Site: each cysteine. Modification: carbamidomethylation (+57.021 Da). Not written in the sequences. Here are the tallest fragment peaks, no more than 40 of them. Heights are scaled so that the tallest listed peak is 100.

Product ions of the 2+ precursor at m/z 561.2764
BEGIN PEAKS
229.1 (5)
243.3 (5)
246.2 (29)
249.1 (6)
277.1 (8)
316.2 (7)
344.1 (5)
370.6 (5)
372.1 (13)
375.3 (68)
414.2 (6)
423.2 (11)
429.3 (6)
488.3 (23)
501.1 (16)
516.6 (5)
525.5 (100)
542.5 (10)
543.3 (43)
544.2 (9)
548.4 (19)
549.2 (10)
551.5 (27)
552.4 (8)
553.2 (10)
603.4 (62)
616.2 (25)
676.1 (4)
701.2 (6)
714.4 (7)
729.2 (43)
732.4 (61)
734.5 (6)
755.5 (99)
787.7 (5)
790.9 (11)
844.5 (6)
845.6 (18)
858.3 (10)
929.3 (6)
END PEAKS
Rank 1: EFIEDIEAR (secure)
Modifications: none
Molecular formula: C49H76N12O18
Precursor error: -1.6 ppm
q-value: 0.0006
Species: Verticillium longisporum
Neutral mass: 1120.538 Da
Residues whose order the peaks leave open: E1-F2, A8-R9
Assigned peaks: 375.3 -> y_3; 603.4 -> y_5; 732.4 -> y_6; 246.2 -> y_2; 488.3 -> y_4; 845.6 -> y_7; 423.2 -> y_7^2; 277.1 -> b_2; 714.4 -> y_6-H2O; 249.1 -> a_2; 229.1 -> y_2-NH3

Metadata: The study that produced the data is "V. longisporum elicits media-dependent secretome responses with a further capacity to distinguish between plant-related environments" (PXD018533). Species of origin: Verticillium longisporum. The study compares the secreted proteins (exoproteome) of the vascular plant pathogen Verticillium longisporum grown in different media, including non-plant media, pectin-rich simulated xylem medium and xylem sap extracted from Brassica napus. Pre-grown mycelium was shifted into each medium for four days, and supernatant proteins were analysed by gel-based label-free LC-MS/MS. The peptides come from proteins digested with trypsin. Data were collected with CID fragmentation on LTQ Orbitrap Velos. Fragment masses are of low resolution, good to about 0.5 m/z.